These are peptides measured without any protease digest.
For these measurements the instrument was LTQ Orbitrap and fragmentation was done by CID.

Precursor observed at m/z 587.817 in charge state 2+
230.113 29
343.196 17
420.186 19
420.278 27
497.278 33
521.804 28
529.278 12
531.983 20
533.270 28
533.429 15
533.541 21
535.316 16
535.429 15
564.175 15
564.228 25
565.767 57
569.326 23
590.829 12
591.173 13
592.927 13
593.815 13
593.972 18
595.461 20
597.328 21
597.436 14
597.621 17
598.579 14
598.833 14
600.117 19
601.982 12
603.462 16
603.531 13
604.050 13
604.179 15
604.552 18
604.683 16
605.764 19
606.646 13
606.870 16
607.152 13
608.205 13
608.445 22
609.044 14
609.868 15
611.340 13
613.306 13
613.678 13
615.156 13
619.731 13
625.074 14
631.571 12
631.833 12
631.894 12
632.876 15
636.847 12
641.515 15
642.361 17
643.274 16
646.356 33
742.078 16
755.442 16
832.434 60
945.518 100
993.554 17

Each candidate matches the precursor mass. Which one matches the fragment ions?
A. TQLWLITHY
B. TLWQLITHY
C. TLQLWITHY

Chosen: A (TQLWLITHY).

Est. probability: 99%
Ions assigned: [(230.113, "b2"), (343.196, "b3"), (420.186, "y3"), (497.278, "b8²⁺"), (529.278, "b4"), (533.270, "y4"), (642.361, "b5"), (646.356, "y5"), (755.442, "b6"), (832.434, "y6"), (945.518, "y7"), (993.554, "b8")]